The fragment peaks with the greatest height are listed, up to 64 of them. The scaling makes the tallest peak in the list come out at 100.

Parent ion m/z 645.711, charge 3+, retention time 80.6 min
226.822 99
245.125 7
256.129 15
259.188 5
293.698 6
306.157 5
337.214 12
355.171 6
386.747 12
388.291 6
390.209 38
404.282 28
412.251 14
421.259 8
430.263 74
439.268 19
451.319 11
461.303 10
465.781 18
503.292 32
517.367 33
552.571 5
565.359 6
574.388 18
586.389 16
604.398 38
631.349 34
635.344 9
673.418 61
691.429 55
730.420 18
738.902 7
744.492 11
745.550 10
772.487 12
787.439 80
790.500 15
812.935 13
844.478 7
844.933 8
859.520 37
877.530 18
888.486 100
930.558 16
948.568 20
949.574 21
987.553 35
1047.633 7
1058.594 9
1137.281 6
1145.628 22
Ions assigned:
888.486: y9+
787.439: y8+
673.418: b4-H2O+
691.429: b4+
604.398: b3+
390.209: y4+
859.520: b6-H2O+
987.553: y10+
631.349: y6+
517.367: b2+
503.292: y5+
404.282: b1+
1145.628: y12+
949.574: b7+ M+1
948.568: b7+
730.420: y7+
877.530: b6+
586.389: b3-H2O+
930.558: b7-H2O+
790.500: b5+
772.487: b5-H2O+
1058.594: y11+
245.125: y2-NH3+
1047.633: b8+
Interpretation: (tmtpro)-VLSSVSAVTGVQLGASR [0.99]
PTMs: a TMTpro tag on the N-terminus
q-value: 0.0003
Protein match: ATP-binding protein of ABC transporter (gldA, Q6MP43)
Residues: 242-258
Organism: Bdellovibrio bacteriovorus
Observed mass: 1934.111 Da
Order not shown by the fragments: G14-R17

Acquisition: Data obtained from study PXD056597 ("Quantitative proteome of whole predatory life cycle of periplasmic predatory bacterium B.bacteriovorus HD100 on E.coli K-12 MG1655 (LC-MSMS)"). Organism(s): Bdellovibrio bacteriovorus HD100. Sample details: strain: HD100 and K-12 MG1655; material: cell pellet; genotype: wild type; medium: Ca/HEPES buffer. Enzyme: trypsin. What were the spectra measured on? Orbitrap Fusion Lumos.